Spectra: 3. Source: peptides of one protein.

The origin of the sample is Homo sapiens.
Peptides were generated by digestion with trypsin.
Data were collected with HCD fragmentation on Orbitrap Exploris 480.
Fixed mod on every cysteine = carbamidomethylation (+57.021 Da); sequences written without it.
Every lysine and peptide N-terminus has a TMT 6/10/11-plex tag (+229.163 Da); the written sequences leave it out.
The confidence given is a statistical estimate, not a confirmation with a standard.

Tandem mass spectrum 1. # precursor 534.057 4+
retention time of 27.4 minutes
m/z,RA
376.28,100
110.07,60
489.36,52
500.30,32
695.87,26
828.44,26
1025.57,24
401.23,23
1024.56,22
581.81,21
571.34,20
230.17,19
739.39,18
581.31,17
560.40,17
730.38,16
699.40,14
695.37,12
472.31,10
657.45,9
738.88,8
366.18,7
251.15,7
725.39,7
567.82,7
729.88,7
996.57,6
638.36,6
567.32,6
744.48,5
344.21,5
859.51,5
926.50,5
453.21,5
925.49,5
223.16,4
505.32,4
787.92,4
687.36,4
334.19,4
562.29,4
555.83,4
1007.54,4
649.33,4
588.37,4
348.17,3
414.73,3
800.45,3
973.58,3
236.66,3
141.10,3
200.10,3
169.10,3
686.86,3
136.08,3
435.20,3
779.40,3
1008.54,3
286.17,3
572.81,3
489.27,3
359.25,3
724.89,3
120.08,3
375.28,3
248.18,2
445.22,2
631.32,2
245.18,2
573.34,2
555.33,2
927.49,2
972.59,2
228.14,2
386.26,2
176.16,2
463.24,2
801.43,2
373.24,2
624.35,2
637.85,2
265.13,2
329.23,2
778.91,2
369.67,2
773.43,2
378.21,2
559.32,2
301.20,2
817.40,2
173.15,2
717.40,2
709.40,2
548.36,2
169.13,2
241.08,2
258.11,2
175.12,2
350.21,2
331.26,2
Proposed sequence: NGVAQEPVHLDSPAIK
Match probability: 99%
Assignments:
immonium H	110.07
int(PA-CO)	141.10
int(PA)	169.10
int(AQ)	200.10
int(HL-CO)	223.16
tag ion	230.17
y(2)++	245.18
int(HL)	251.15
int(QE)	258.11
y(4)++	329.23
int(PVH)	334.19
b(1)	344.21
y(1)-NH3	359.25
int(HLD)	366.18
a(2)	373.24
y(1)	376.28
b(2)	401.23
int(HLDS)	453.21
a(3)	472.31
y(2)	489.36
b(3)	500.30
y(8)++	555.33
y(3)	560.40
b(4)	571.34
b(9)++	581.31
b(9)++ isotope	581.81
b(10)++	637.85
int(PVHLDS)	649.33
y(4)	657.45
b(11)-NH3++	686.86
b(11)++	695.37
b(5)	699.40
y(11)-NH3++	709.40
b(12)-H2O++	729.88
b(12)++	738.88
y(5)	744.48
y(12)-NH3++	773.43
a(6)	800.45
b(6)	828.44
y(6)	859.51
b(7)	925.49
b(7) isotope	926.50
y(7)	972.59
a(8)	996.57
b(8)-NH3	1007.54
b(8)	1024.56
b(8) isotope	1025.57

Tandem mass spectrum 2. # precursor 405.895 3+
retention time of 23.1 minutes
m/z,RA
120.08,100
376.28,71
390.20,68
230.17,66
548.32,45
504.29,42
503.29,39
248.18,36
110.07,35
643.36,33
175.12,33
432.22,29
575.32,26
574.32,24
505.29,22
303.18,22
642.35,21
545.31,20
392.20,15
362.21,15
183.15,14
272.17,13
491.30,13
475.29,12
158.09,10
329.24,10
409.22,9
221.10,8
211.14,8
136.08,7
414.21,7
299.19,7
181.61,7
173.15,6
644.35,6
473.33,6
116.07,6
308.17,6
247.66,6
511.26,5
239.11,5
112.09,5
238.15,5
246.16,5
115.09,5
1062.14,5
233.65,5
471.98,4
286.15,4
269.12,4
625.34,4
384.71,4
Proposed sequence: CLAPLEGAR
Match probability: 99%
Assignments:
immonium R-NH3	112.09
y(1)-NH3	158.09
y(1)	175.12
tag ion	230.17
y(2)	246.16
y(3)-NH3	286.15
y(3)	303.18
a(1)	362.21
b(1)	390.20
y(4)-H2O	414.21
y(4)	432.22
a(2)	475.29
b(2)	503.29
y(5)	545.31
b(3)	574.32
y(6)	642.35

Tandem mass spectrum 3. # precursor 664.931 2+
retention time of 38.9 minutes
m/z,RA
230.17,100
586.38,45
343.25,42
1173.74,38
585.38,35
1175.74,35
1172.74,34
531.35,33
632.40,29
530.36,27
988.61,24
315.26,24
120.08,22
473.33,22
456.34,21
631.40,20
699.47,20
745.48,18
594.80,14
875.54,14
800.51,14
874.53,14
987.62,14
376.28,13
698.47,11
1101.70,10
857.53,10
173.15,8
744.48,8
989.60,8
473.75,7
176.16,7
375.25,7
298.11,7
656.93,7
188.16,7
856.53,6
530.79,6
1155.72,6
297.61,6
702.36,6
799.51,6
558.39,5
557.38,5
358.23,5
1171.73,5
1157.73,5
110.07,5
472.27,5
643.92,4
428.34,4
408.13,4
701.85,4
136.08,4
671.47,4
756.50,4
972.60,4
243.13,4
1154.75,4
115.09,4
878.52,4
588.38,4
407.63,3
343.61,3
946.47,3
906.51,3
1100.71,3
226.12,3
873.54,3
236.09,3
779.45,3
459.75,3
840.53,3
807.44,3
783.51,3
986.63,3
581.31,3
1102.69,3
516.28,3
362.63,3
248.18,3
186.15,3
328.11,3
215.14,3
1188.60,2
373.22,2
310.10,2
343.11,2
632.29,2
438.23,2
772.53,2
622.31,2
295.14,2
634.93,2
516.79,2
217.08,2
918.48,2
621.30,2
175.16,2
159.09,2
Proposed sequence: LLELTGPK
Match probability: 99%
Assignments:
tag ion	230.17
a(1)	315.26
b(1)	343.25
y(1)	376.28
a(2)	428.34
b(2)	456.34
y(2)	473.33
y(3)	530.36
a(3)	557.38
b(3)	585.38
y(4)	631.40
b(4)	698.47
y(5)	744.48
b(5)	799.51
b(6)	856.53
y(6)	873.54
y(7)	986.63

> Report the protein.
Alpha-1B-glycoprotein (A1BG, P04217).

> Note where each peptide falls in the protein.
NGVAQEPVHLDSPAIK (63-78), LLELTGPK (107-114), CLAPLEGAR (325-333).

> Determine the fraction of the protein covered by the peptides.
That is 33 of 495 residues, so 7%.